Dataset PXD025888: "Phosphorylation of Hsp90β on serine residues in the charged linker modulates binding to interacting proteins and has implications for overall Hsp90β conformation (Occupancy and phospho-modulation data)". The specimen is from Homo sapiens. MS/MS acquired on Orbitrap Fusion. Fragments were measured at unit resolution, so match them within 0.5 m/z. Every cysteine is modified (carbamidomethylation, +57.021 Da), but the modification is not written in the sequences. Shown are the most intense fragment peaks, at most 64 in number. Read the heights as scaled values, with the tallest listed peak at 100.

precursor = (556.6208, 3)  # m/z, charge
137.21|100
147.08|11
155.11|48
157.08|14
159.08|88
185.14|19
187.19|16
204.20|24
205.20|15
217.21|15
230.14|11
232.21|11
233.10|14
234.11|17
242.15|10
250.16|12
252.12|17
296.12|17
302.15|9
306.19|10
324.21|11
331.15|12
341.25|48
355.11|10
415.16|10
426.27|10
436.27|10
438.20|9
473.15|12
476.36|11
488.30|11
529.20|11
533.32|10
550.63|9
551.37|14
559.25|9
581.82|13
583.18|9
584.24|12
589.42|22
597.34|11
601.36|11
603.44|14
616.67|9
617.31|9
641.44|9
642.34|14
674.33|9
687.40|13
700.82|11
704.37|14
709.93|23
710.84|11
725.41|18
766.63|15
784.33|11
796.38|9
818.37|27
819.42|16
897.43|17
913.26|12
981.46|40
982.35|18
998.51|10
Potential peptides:
- K[Label:13C(6)15N(2)]IADDK[Label:13C(6)15N(2)]YNDTFWK[Label:13C(6)15N(2)] (99%)
Modifications: a heavy SILAC label on K1, a heavy SILAC label on K6 and a heavy SILAC label on K13
Calculated monoisotopic mass: 1666.8417 Da
Intensity explained: 52%
Bonds covered: 12 of 12
From protein: Endoplasmin (HSP90B1, P14625)
Location: 474-486
Taxon: Homo sapiens
Observed mass: 1666.841 Da
Order taken from the database: none
Fragment annotation:
| m/z | ion |
|---|---|
| 155.11 | y1 +K[Label:13C(6)15N(2)] |
| 341.25 | y2 +W |
| 488.30 | y3 +F |
| 589.42 | y4 +T |
| 704.37 | y5 +D |
| 818.37 | y6 +N |
| 981.46 | y7 +Y |
| 559.25 | y8 2+ +K[Label:13C(6)15N(2)] |
| 674.33 | y10 2+ +DD |
| 709.93 | y11 2+ +A |
| 766.63 | y12 2+ +I |
| 250.16 | b2 +K[Label:13C(6)15N(2)]I |
| 436.27 | b4 +AD |
| 551.37 | b5 +D |
| 687.40 | b6 +K[Label:13C(6)15N(2)] |
| 137.21 | y1-H2O |
| 324.21 | y2-NH3 |
| 232.21 | b2-H2O |
| 533.32 | b5-H2O |
| 159.08 | imm. W |
| 819.42 | y6 iso1 |
| 982.35 | y7 iso1 |